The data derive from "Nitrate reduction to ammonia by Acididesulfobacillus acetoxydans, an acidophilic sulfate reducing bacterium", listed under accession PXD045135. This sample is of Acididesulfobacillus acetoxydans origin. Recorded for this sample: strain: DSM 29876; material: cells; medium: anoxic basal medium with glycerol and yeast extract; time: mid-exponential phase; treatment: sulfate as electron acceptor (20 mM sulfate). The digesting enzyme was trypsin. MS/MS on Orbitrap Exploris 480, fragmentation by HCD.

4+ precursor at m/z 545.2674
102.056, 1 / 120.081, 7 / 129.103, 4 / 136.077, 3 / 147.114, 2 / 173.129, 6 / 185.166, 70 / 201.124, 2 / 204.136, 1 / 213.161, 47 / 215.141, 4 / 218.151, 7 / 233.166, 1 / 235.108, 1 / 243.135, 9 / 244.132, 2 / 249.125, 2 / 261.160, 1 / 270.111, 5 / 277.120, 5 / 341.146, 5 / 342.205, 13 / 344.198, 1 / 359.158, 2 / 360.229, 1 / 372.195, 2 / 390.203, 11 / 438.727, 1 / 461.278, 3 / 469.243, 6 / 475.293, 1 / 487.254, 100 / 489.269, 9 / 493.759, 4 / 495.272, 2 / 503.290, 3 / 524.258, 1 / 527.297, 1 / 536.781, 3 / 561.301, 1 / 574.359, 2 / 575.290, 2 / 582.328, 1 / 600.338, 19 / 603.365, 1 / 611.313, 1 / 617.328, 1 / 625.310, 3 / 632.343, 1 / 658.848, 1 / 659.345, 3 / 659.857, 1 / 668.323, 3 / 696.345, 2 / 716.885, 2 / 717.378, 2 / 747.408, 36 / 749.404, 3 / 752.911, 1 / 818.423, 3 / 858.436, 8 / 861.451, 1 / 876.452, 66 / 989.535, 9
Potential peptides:
1. AKRFEADPAYADFATMM[+15.9949]VK	weak
2. AKRFEADPAYADFATM[+15.9949]MVK	very weak
The fragments leave the site open.
Protein's organism: Acididesulfobacillus acetoxydans
Matched peaks (first sequence):
120.081 imm. F
129.103 y1-H2O
493.759 b9^2
818.423 b7
136.077 imm. Y
625.310 y5
668.323 b12^2
696.345 y6
575.290 b10^2
147.114 y1
102.056 imm. E
632.343 y6-CH4SO
524.258 y4
Probably co-isolated: VLEFIPGDAK, 2+, precursor 544.81. Ions: b2 213.161, y2 218.151, b3 342.205, y4 390.203, y5 487.254, b4 489.269, y6 600.338, y7 747.408, y8 876.452, y9 989.535